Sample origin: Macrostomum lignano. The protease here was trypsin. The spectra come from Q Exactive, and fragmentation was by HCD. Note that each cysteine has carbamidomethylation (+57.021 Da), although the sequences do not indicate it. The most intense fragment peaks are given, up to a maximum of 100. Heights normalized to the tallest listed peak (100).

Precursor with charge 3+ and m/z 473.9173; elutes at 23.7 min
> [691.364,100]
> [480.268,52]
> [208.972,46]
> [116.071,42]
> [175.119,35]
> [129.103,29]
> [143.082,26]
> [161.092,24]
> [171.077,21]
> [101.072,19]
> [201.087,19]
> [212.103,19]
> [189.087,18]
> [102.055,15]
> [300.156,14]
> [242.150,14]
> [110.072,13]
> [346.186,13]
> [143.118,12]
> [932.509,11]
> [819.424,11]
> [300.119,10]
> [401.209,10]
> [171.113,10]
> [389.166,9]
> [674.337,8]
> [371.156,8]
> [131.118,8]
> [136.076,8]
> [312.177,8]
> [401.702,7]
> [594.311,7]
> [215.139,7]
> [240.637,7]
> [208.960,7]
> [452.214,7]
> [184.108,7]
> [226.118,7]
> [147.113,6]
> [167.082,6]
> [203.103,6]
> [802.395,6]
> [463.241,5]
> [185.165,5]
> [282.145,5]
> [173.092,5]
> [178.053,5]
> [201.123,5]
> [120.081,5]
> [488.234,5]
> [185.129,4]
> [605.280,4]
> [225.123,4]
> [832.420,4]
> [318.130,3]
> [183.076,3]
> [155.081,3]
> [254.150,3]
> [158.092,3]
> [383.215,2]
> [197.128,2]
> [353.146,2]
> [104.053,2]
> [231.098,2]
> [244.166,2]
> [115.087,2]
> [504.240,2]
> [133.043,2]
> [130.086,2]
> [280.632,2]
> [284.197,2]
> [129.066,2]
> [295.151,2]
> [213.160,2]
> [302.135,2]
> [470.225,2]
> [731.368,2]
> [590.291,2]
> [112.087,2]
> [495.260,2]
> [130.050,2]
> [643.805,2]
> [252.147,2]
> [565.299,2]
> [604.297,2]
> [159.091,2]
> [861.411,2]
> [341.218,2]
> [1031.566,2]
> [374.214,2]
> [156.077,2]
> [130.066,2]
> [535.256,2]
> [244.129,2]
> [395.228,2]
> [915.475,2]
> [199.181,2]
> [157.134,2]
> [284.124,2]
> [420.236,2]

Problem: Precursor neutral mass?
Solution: Take the m/z, subtract 1.00728, multiply what remains by 3, and you get 1418.730 Da.

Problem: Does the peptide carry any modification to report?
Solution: No, none to report.

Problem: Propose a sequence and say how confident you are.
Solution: STEAVLQPNPAHR, probability 0.99

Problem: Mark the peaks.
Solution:
- immonium Q, 101.072
- immonium E, 102.055
- immonium H, 110.072
- immonium R-NH3, 112.087
- internal AV-CO, 143.118
- y(1)-NH3, 158.092
- a(2), 161.092
- b(2)-H2O, 171.077
- internal AV, 171.113
- internal EA-CO, 173.092
- y(1), 175.119
- internal EA-H2O, 183.076
- internal PN-CO, 184.108
- internal VL-CO, 185.165
- b(2), 189.087
- internal EA, 201.087
- internal TE-CO, 203.103
- internal PN, 212.103
- internal VL, 213.160
- internal QP, 226.118
- internal TE, 231.098
- y(4)²⁺, 240.637
- internal LQ, 242.150
- internal EAV-H2O, 282.145
- internal TEA-H2O, 284.124
- internal AVL, 284.197
- y(2)-NH3, 295.151
- b(3)-H2O, 300.119
- internal EAV, 300.156
- internal TEA, 302.135
- y(2), 312.177
- b(3), 318.130
- internal VLQ, 341.218
- y(6)²⁺, 346.186
- b(4)-H2O, 371.156
- y(3), 383.215
- b(4), 389.166
- y(7)-NH3²⁺, 401.702
- y(4)-NH3, 463.241
- b(5)-H2O, 470.225
- y(4), 480.268
- b(5), 488.234
- y(5), 594.311
- y(6)-NH3, 674.337
- y(6), 691.364
- y(7)-NH3, 802.395
- y(7), 819.424
- y(8)-NH3, 915.475
- y(8), 932.509
- y(9), 1031.566

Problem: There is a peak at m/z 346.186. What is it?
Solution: m/z 346.186, ion y(6)²⁺, the last 6 residues (PNPAHR), charge 2+.

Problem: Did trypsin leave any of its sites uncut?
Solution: No missed cleavages.

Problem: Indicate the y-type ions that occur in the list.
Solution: y1, y2, y3, y4, y5, y6, y7, y8 and y9.

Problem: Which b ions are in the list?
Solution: b2, b3, b4 and b5.